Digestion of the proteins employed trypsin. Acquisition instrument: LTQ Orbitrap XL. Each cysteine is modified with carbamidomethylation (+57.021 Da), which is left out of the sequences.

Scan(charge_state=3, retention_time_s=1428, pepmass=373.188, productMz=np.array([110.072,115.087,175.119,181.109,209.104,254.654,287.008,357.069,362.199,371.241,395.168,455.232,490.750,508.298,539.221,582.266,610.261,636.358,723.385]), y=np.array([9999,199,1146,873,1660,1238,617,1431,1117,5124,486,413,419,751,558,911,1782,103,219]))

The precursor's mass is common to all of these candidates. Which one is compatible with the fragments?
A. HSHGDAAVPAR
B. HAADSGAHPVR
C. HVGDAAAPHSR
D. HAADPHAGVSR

It's B: HAADSGAHPVR.

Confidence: 99%
Peak assignments: imm H (110.072) | y3+ (371.241) | b7+ (610.261) | b2+ (209.104) | y4++ (254.654) | y1+ (175.119) | y7++ (362.199) | a7+ (582.266) | a2+ (181.109) | y4+ (508.298) | b6+ (539.221) | b4+ (395.168) | y10++ (490.750) | y9++ (455.232) | y7+ (723.385) | y6+ (636.358)